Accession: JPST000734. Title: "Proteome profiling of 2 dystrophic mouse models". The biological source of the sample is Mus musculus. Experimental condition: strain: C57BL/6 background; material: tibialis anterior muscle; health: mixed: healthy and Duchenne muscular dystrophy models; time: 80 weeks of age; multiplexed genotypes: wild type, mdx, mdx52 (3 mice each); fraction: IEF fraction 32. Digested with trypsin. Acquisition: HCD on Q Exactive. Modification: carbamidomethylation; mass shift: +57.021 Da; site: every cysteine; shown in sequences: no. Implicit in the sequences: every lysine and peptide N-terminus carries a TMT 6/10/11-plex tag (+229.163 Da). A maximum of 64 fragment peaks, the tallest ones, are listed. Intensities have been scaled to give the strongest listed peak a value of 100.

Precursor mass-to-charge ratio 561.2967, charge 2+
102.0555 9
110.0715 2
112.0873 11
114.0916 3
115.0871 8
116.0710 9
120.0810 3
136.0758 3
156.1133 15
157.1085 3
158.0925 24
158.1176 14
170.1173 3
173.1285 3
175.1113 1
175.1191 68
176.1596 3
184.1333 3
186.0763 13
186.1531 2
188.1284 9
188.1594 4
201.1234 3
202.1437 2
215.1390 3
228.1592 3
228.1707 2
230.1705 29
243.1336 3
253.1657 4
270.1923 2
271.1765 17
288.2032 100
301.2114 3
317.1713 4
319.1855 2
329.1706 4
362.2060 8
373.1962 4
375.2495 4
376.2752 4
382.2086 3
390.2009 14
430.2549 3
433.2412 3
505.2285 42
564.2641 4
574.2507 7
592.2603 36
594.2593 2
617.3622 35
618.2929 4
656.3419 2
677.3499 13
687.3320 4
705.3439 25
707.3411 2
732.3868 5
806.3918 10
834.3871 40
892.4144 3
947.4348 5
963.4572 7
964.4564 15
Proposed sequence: CDSLELR (confidence 99%)
Modifications: only the fixed ones
Calculated mass: 1120.5749 Da
Intensity explained: 74%
Protein's organism: Mus musculus
Neutral mass: 1120.579 Da
Labelled peaks:
y1: 175.12
y2: 288.20
y5: 617.36
y6: 732.39
b1: 390.20
b2: 505.23
b3: 592.26
b4: 705.34
b5: 834.39
y1-H2O: 157.11
y1-NH3: 158.09
y2-H2O: 270.19
y2-NH3: 271.18
b3-H2O: 574.25
b4-H2O: 687.33
a1: 362.21
a3: 564.26
a4: 677.35
a5: 806.39
SL-CO internal: 173.13
SL internal: 201.12
LE-CO internal: 215.14
LE internal: 243.13
immonium E: 102.06
immonium R-NH3: 112.09
tag ion: 230.17